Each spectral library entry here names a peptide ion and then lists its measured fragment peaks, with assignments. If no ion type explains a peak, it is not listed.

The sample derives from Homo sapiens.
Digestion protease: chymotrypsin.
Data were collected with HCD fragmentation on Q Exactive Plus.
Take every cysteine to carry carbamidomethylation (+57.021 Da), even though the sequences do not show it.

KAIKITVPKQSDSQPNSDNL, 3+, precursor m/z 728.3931
```
101.071/0.16 (Imm-Q)
132.102/0.17 (y1+)
183.112/0.17 (b2-NH3+)
200.139/0.12 (b2+)
229.118/0.24 (y2-NH3+)
246.146/0.34 (y2+)
299.135/0.26 (PNS internal)
313.223/0.20 (b3+)
414.162/0.46 (PNSD internal)
441.319/0.12 (b4+)
528.201/0.24 (PNSDN internal)
554.403/0.21 (b5+)
642.275/0.21 (y6-NH3+)
655.393/0.12 (b12++)
659.295/0.67 (y6+)
722.720/0.18 (parent-NH3+++)
736.504/0.17 (b7-H2O+)
753.932/0.33 (b14-H2O++)
754.528/0.88 (b7+)
762.940/1.00 (b14++)
868.476/0.28 (b16++)
911.994/0.17 (b17++)
969.518/0.49 (b18++)
1524.846/0.22 (b14+)
```
Confidence: secure

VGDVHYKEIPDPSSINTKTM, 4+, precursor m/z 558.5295
```
102.055/0.09 (Imm-E)
110.071/0.38 (Imm-H)
129.102/1.00 (a2+)
136.075/0.26 (Imm-Y)
150.058/0.09 (y1+)
157.097/0.09 (b2+)
251.104/0.07 (y2+)
272.123/0.07 (b3+)
326.178/0.09 (NTK-H2O internal)
344.192/0.10 (NTK internal)
379.201/0.08 (y3+)
480.250/0.15 (y4+)
508.252/0.10 (b5+)
521.270/0.12 (b9++)
576.280/0.08 (y5-H2O+)
577.267/0.11 (y5-NH3+)
594.289/0.33 (y5+)
627.310/0.36 (b11++)
671.311/0.08 (b6+)
794.406/0.07 (y7+)
1041.535/0.13 (b9+)
```
Confidence: secure

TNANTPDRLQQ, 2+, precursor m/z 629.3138
```
101.071/0.04 (Imm-Q)
129.066/0.13 (y1-H2O+)
130.050/0.13 (y1-NH3+)
147.076/0.23 (y1+)
186.088/0.11 (NA internal)
188.103/0.06 (a2+)
198.088/0.05 (b2-H2O+)
199.072/0.09 (b2-NH3+)
216.098/0.74 (b2+)
257.125/0.08 (y2-H2O+)
258.108/0.07 (y2-NH3+)
269.124/0.05 (b3-H2O+)
270.109/0.09 (b3-NH3+)
275.136/0.03 (y2+)
287.134/0.29 (b3+)
384.151/0.06 (b4-NH3+)
401.178/0.05 (b4+)
477.246/0.09 (y8-H2O++)
484.215/0.03 (b5-H2O+)
485.199/0.07 (b5-NH3+)
502.225/0.08 (b5+)
512.762/0.05 (y9-H2O++)
544.318/0.11 (y4+)
610.328/0.05 (PDRLQ internal)
739.372/0.07 (y6-NH3+)
756.400/1.00 (y6+)
839.432/0.03 (y7-H2O+)
857.446/0.27 (y7+)
870.409/0.06 (b8+)
954.458/0.09 (y8-NH3+)
971.491/0.38 (y8+)
983.483/0.04 (b9+)
1024.517/0.04 (y9-H2O+)
1042.526/0.31 (y9+)
1094.524/0.04 (b10-NH3+)
1111.538/0.07 (b10+)
```
Confidence: secure

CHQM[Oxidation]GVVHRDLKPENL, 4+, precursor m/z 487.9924
```
102.055/0.10 (Imm-E)
110.072/0.42 (Imm-H)
132.102/0.47 (y1+)
133.043/0.15 (a1+)
229.118/0.13 (y2-NH3+)
246.145/0.15 (y2+)
287.099/0.23 (b4++)
298.096/0.81 (b2+)
315.609/0.26 (b5++)
341.145/0.17 (PEN internal)
409.128/0.11 (b3-NH3+)
426.155/0.53 (b3+)
471.993/0.19 (parent-CH4SO++++)
472.240/0.53 (y4+)
508.261/0.17 (VHRD internal)
561.308/0.37 (y9++)
568.605/0.12 (b14+++)
573.188/0.14 (b4+)
602.323/0.09 (y10-NH3++)
610.842/1.00 (y10++)
613.188/0.13 (b5-NH3+)
618.774/0.09 (b10++)
630.213/0.51 (b5+)
660.368/0.09 (y11++)
675.314/0.13 (b11++)
688.885/0.23 (y12++)
729.274/0.13 (b6+)
739.360/0.10 (b12++)
```
Confidence: secure

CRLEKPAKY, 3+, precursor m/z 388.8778
```
102.055/0.20 (Imm-E)
112.087/0.09 (Imm-R-NH3)
133.043/0.08 (a1+)
136.076/1.00 (Imm-Y)
147.077/0.06 (y2-NH3++)
182.081/0.32 (y1+)
239.636/0.49 (y4++)
293.150/0.07 (y2-NH3+)
295.173/0.06 (y5-NH3++)
297.192/0.28 (KPA internal)
300.111/0.23 (b2-NH3+)
310.176/0.31 (y2+)
317.139/0.26 (b2+)
381.212/0.18 (y3+)
383.204/0.19 (parent-NH3+++)
392.711/0.08 (b6++)
402.227/0.16 (a3+)
413.196/0.06 (b3-NH3+)
430.222/0.21 (b3+)
478.266/0.55 (y4+)
492.274/0.21 (b8++)
531.269/0.39 (a4+)
542.235/0.07 (b4-NH3+)
559.265/0.71 (b4+)
687.359/0.34 (b5+)
827.458/0.07 (a7+)
855.447/0.13 (b7+)
```
Confidence: secure